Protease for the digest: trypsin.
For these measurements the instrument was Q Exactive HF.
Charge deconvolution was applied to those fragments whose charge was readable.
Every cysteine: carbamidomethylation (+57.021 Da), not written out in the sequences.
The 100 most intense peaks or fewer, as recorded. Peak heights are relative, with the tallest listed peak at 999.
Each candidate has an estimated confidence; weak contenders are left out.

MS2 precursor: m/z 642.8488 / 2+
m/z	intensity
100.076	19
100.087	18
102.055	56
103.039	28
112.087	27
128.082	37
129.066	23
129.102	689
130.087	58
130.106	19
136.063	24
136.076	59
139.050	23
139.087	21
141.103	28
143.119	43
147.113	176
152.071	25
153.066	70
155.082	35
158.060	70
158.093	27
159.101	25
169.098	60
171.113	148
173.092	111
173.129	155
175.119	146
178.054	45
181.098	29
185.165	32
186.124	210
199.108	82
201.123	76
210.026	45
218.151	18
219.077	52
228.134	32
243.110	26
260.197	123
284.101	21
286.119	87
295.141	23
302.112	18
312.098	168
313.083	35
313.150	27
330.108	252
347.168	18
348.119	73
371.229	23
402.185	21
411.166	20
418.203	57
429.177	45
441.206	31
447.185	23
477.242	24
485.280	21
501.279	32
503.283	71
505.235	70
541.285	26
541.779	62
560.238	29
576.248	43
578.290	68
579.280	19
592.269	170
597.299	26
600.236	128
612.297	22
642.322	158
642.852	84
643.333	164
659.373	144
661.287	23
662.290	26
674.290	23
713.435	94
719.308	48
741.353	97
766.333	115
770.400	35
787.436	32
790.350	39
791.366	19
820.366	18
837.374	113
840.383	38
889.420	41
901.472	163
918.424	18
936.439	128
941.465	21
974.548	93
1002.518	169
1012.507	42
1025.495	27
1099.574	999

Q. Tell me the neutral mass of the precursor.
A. The m/z less the proton mass (1.00728), all multiplied by 2, is 1283.683 Da.

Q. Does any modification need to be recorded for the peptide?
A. No, there is none to report.

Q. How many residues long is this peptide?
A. The peptide is 12 residues long.

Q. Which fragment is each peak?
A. y1 = 147.113; y2 = 260.197; y4 = 503.283; y6 = 659.373; y7 = 787.436; y8 = 901.472; y9 = 1002.518; y10 = 1099.574; b2 = 186.124; b10 = 1025.495; y1-H2O = 129.102; y1-NH3 = 130.087; y3-H2O = 371.229; y7-NH3 = 770.400; y10-H2O(2+) = 541.285; y10-NH3(2+) = 541.779; b2-NH3 = 169.098; prec(2+) = 642.852; int(PTN-H2O) = 295.141; int(PTN) = 313.150; int(PTNQ) = 441.206; int(PTNQGV) = 597.299; immonium E = 102.055; y1-H2O 13C = 130.106

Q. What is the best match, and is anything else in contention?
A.
1. GKPTNQGVNELK | almost certain, 99%

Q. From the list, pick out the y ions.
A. y1, y2, y4, y6, y7, y8, y9 and y10.

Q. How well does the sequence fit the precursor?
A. Taking 642.8490 as the calculated m/z, the error equals -0.2 ppm.